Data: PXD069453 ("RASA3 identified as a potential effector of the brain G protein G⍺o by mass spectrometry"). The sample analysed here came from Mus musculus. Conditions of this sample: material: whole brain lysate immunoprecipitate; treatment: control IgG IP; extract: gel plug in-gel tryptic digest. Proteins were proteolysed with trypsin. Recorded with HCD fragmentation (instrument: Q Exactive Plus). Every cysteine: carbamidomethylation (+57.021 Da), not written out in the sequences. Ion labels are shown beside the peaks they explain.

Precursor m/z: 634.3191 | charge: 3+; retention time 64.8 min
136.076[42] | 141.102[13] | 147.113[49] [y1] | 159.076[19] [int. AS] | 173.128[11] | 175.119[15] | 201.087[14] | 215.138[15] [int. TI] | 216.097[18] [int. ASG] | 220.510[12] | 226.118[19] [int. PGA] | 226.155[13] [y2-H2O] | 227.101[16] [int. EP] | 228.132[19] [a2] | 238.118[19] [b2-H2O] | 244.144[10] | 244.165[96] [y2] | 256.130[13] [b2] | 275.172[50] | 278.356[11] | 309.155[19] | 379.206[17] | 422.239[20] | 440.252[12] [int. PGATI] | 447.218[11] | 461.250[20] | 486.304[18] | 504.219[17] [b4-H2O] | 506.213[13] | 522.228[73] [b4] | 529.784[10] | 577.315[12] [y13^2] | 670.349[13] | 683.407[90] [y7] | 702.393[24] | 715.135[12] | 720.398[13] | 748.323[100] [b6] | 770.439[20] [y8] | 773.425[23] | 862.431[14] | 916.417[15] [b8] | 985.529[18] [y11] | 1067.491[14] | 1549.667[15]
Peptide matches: {"[Acetyl]-VNHEPEPASGASPGATIPK": 0.40}
Measured neutral mass: 1899.935 Da